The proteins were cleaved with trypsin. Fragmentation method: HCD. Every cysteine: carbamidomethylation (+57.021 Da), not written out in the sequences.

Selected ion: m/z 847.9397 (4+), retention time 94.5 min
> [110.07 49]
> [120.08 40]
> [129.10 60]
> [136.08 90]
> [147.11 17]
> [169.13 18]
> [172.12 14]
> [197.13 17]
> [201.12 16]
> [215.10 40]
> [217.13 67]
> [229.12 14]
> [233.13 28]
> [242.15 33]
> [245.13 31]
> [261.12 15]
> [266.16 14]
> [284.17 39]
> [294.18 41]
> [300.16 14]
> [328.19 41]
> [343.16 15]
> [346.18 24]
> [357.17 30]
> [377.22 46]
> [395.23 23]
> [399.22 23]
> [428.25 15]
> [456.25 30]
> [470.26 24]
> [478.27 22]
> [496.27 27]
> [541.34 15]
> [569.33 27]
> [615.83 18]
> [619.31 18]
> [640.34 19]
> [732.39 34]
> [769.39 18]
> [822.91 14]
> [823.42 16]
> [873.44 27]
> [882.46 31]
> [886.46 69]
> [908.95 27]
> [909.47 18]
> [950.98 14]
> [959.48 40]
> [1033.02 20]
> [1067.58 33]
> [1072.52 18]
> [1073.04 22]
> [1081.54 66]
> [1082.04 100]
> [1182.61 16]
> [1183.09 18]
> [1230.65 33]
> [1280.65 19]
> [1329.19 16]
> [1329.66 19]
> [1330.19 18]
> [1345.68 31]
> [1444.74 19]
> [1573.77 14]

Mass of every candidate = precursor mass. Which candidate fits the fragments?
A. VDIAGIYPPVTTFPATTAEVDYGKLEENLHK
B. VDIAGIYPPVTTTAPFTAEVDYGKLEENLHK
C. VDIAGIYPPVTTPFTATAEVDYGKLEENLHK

C
In terms of matched b and y ions, the counts are 25 for A, 24 for B and 27 for C.

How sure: very strong, 99%
Fragment matches:
110.07 → immonium H
120.08 → immonium F
129.10 → y1-H2O
136.08 → immonium Y
147.11 → y1
169.13 → int. PV-CO
197.13 → int. PV
201.12 → int. VT
215.10 → b2
217.13 → int. PF-CO
229.12 → int. DI
233.13 → int. YP-CO
242.15 → int. IAG
245.13 → int. PF
261.12 → int. YP
266.16 → y2-H2O
284.17 → y2
294.18 → int. PPV
300.16 → int. DIA
328.19 → b3
346.18 → int. TPF
357.17 → int. ENL
395.23 → int. PPVT
399.22 → b4
428.25 → a5
456.25 → b5
496.27 → int. PPVTT
569.33 → b6
615.83 → y10(2+)
640.34 → y5
732.39 → b7
769.39 → y6
822.91 → y14(2+)
823.42 → y14(2+) M+1
873.44 → y15(2+)
882.46 → y7
886.46 → y24(3+)
908.95 → y16(2+)
950.98 → y17-NH3(2+)
959.48 → y17(2+)
1033.02 → y18(2+)
1067.58 → y9
1072.52 → y19-H2O(2+)
1073.04 → y19-NH3(2+)
1081.54 → y19(2+)
1082.04 → y19(2+) M+1
1182.61 → y21(2+)
1230.65 → y10
1280.65 → y23(2+)
1329.19 → y24(2+)
1345.68 → y11
1444.74 → y12
1573.77 → y13